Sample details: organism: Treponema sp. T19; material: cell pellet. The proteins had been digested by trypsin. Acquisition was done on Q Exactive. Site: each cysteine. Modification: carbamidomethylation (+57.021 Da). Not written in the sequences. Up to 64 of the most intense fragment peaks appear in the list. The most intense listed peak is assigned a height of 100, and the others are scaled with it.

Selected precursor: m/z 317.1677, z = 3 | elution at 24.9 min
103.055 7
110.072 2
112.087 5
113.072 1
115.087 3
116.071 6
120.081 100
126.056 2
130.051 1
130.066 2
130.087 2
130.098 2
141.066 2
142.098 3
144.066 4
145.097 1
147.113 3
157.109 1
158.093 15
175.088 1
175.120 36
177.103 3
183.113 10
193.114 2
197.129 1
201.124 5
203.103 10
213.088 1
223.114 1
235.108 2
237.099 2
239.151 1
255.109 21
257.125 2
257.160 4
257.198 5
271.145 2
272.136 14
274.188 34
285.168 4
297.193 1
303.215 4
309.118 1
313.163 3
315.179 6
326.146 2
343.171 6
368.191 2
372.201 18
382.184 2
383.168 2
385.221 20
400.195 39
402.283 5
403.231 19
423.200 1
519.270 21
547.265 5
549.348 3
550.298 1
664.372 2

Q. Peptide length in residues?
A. Peptide length = 8 residues.

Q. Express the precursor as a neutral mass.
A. The calculation (m/z − 1.00728) × 3 returns 948.481 Da.

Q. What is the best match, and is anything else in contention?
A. DRAGFEVR (confidence 0.99)

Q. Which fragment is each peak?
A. 120.081 immonium F, 400.195 b4, 175.120 y1, 274.188 y2, 519.270 a5, 255.109 b2-NH3, 385.221 y3-H2O, 403.231 y3, 372.201 a4, 158.093 y1-NH3, 272.136 b2, 343.171 b3, 315.179 a3, 547.265 b5, 112.087 immonium R-NH3, 257.160 y2-NH3, 285.168 RAG internal, 326.146 b3-NH3, 383.168 b4-NH3, 193.114 y3-H2O²⁺, 382.184 b4-H2O, 157.109 y1-H2O, 550.298 y4